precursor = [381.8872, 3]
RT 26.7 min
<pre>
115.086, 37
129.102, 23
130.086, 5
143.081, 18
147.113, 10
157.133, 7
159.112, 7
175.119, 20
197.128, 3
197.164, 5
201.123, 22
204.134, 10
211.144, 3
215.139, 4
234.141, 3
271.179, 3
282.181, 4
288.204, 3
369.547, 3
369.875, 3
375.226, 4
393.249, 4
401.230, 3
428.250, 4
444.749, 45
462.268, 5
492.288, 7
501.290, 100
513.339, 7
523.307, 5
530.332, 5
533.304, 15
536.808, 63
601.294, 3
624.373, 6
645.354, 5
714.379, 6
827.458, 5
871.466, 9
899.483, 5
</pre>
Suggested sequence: AALSRDEILR (confidence 0.99)
Chemical formula: C48H86N16O16; Share of listed intensity explained: 68%; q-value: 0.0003
Peak identities: 501.290 [y8^2+]; 536.808 [y9^2+]; 444.749 [y7^2+]; 115.086 [a2]; 201.123 [int(LS)]; 175.119 [y1]; 143.081 [b2]; 871.466 [y7-NH3]; 492.288 [y8-H2O^2+]; 530.332 [y4]; 645.354 [y5]; 271.179 [y2-NH3]; 401.230 [y6^2+]; 288.204 [y2]

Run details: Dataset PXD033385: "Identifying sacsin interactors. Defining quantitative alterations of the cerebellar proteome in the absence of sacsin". The study covers Homo sapiens and Mus musculus. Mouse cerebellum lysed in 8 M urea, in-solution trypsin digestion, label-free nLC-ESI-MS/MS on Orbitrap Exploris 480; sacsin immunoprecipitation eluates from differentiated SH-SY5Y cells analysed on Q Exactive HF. Sample conditions: strain: C57BL/6; material: cerebellum; genotype: wild type; extract: whole tissue lysate (8 M urea); method: Orbitrap Exploris 480. Enzyme: trypsin. The experiment used HCD for fragmentation.